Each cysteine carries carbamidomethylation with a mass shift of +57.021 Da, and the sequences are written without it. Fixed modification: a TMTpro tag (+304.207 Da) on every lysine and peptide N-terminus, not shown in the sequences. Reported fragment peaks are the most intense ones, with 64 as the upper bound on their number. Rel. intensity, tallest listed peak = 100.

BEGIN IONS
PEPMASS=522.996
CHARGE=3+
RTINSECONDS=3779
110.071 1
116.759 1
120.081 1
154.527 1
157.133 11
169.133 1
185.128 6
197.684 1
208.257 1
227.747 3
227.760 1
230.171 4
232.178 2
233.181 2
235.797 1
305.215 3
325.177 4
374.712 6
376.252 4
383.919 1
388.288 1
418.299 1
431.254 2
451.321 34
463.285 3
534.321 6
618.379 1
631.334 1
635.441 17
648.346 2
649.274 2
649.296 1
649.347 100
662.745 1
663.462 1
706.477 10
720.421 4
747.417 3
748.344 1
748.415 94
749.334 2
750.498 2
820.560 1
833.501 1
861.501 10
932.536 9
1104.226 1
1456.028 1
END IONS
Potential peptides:
1) ASADVLALAK | confident, 99%
Modifications: only the fixed ones | Formula: C58[13C]14H125N13[15N]4O20 | Explained intensity: 85% | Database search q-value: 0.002 | Precursor neutral mass: 1565.966 Da | Termini: one end was not made by the enzyme
Fragment ions: 451.321 (y1+ +K) | 635.441 (y3+ +LA) | 706.477 (y4+ +A) | 376.252 (b1+ +A) | 463.285 (b2+ +S) | 534.321 (b3+ +A) | 649.347 (b4+ +D) | 748.415 (b5+ +V) | 861.501 (b6+ +L) | 932.536 (b7+ +A) | 631.334 (b4-H2O+) | 720.421 (a5+) | 833.501 (a6+) | 157.133 (int. LA-CO) | 185.128 (int. LA) | 305.215 (tag ion)

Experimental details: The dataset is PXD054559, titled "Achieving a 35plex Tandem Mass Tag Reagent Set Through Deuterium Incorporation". The origin of the sample is Homo sapiens. Recorded for this sample: material: cells. The proteins underwent trypsin digestion. Spectra were acquired by HCD fragmentation.